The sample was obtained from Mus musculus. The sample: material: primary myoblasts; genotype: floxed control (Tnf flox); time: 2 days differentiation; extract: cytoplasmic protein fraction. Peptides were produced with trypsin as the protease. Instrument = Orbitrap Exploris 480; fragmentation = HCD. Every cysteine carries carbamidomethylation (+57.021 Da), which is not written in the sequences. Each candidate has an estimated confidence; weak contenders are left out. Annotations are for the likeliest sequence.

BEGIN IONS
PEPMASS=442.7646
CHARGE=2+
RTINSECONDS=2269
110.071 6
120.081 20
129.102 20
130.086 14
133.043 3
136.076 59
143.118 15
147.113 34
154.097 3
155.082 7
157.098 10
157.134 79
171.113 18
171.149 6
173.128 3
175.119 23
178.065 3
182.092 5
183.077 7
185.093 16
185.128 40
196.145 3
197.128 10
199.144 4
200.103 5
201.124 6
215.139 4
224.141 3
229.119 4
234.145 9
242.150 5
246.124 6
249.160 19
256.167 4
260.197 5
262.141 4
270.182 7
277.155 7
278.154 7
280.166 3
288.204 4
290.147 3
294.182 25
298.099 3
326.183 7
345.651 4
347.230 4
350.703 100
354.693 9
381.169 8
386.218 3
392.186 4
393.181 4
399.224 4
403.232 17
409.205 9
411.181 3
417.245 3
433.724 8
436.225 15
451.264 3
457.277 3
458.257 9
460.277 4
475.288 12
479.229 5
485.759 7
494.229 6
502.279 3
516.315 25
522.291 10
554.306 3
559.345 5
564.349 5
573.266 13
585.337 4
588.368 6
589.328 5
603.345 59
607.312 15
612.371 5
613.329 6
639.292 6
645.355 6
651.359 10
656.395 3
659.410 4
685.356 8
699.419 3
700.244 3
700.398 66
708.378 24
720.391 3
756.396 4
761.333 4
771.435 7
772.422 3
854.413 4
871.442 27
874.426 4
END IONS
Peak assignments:
- 175.12: y(1) +R
- 290.15: y(2) +D
- 403.23: y(3) +L
- 516.32: y(4) +I
- 603.35: y(5) +S
- 700.40: y(6) +P
- 350.70: y(6)^2+
- 771.44: y(7) +A
- 386.22: y(7)^2+
- 185.13: b(2) +LA
- 585.34: y(5)-H2O
- 157.13: a(2)
Peptide: LAPSILDR
Certainty: 99%
PTMs: none
Chemical formula: C39H69N11O12
Matched intensity: 37%
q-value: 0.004
Protein: Protein kish-A (Tmem167a, Q9CR64)
Protein positions: 27-34
Organism: Mus musculus
Neutral mass: 883.515 Da
Cleavage: one end was not made by the enzyme
Order not fixed by the main ion series: none